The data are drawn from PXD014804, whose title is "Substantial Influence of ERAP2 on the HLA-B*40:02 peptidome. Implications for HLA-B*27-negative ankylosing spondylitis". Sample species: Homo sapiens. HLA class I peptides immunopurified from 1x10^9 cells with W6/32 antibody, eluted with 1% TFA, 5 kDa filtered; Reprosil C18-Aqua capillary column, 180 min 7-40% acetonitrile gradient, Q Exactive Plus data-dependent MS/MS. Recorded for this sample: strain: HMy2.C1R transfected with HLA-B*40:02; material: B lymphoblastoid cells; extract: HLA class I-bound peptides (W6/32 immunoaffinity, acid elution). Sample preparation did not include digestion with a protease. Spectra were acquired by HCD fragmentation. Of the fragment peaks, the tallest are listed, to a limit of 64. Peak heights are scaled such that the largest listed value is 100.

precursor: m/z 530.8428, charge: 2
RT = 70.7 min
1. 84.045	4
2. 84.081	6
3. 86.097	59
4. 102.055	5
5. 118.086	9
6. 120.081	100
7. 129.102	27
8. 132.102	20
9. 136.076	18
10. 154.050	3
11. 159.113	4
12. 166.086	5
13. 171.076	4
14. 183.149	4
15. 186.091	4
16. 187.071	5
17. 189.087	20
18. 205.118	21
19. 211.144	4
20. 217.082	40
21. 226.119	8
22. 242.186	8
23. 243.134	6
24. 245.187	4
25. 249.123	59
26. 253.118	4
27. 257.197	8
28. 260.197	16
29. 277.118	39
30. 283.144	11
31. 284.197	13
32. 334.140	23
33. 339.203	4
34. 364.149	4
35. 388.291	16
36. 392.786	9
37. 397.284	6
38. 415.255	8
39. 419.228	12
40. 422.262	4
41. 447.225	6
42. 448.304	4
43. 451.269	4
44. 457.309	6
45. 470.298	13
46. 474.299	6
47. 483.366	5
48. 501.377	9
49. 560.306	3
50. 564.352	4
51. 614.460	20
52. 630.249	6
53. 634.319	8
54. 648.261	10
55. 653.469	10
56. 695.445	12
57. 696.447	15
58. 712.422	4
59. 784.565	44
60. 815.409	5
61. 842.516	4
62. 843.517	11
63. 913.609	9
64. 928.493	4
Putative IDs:
#1 FEGILIKKL, 0.99
Chemical formula: C52H89N11O12
Precursor error: +1.7 ppm
Intensity explained: 60%
Protein match: Bcl-2-related protein A1 (BCL2A1, Q16548)
Location: 95-103
Protein's organism: Homo sapiens
Precursor neutral mass: 1059.671 Da
Order not fixed by the main ion series: none
Interpreted peaks:
mz,ion
132.102,y1
260.197,y2
388.291,y3
501.377,y4
614.460,y5
784.565,y7
392.786,y7++
913.609,y8
457.309,y8++
277.118,b2
334.140,b3
447.225,b4
560.306,b5
242.186,y2-H2O
483.366,y4-H2O
448.304,y8-H2O++
249.123,a2
419.228,a4
187.071,EG internal
257.197,KK internal
284.197,GIL internal
84.045,immonium E-H2O
84.081,immonium K-NH3
86.097,immonium L/I
102.055,immonium E
120.081,immonium F